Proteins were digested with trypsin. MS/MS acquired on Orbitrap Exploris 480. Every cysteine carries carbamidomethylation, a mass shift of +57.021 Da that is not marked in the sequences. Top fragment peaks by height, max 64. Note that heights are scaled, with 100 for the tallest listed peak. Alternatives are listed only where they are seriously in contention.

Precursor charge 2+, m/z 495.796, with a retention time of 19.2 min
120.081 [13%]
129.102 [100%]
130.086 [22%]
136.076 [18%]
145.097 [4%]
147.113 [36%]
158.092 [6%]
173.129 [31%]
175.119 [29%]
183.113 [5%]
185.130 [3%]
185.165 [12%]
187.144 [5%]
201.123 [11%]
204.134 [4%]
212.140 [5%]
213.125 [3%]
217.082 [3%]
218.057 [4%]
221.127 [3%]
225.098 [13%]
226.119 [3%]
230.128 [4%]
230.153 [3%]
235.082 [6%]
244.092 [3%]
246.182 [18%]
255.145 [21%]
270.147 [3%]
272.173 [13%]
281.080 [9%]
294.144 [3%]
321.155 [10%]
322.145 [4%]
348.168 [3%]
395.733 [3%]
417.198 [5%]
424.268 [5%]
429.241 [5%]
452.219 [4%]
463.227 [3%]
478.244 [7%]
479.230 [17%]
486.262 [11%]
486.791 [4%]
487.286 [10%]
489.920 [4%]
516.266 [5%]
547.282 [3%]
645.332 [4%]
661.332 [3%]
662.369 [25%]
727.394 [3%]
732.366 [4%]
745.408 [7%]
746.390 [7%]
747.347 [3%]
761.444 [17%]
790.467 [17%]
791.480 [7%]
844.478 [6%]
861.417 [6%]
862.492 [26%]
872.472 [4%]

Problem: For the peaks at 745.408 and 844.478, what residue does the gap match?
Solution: A difference of 99.070 is observed; it matches valine (V), residue mass 99.068.

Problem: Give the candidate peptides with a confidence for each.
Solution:
1. KTVSSLEVK, 99%

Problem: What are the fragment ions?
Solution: y1-18 129.102, y1 147.113, y8 862.492, y6 662.369, y1-17 130.086, y2 246.182, y7 761.444, b5-17 486.262, parent-17(2+) 487.286, b7 745.408, b8 844.478, b2-18 212.140, internal SSLE 417.198, parent-18(2+) 486.791, b2 230.153, b2-17 213.125, b7-18 727.394